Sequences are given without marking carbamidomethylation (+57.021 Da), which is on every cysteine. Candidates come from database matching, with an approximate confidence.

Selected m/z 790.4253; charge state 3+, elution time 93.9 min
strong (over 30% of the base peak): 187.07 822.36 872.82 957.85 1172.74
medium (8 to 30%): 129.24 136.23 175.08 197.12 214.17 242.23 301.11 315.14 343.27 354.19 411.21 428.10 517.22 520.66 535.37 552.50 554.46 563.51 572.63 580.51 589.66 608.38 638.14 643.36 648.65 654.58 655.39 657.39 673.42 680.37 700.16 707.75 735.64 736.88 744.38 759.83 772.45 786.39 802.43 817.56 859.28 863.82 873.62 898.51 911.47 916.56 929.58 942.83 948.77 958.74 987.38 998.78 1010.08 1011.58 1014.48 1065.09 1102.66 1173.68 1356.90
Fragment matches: 175.08 [y1 +R] | 517.22 [y5] | 654.58 [y6 +H] | 817.56 [y7 +Y] | 916.56 [y8 +V] | 987.38 [y9 +A] | 1172.74 [y11 +AN] | 643.36 [y12++ +I] | 1356.90 [y13 +A] | 707.75 [y14++ +G] | 822.36 [y17++ +GTA] | 872.82 [y18++ +T] | 957.85 [y20++ +GI] | 1014.48 [y21++ +I] | 214.17 [b3 +GVG] | 343.27 [b4 +E] | 898.51 [y8-H2O] | 608.38 [b7-H2O] | 315.14 [a4] | 136.23 [imm. Y] | 1173.68 [y11 iso1]
Potential peptides:
1. GVGEIGITGTAGAIANAVYHATGIR (0.99)
Modified residues: none | Chemical formula: C103H169N31O33 | Calculated monoisotopic mass: 2368.2499 Da | Matched intensity: 45% | Bond coverage: 15 of 24 | Measured neutral mass: 2368.254 Da | Stretches of unproven order: G1-G3, G6-I7, G9-A11, A15-N16, A21-I24

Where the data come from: The sample was prepared from Methylorubrum extorquens PA1. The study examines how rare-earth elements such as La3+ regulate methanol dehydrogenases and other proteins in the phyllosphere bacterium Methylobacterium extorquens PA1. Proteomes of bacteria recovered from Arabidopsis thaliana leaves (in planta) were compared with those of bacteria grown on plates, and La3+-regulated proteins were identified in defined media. Experimental condition: strain: PA1; material: bacterial cells. Protease: trypsin. Instrument used: Orbitrap Fusion. Fragmentation used: HCD. Fragment tolerance: 0.5 m/z.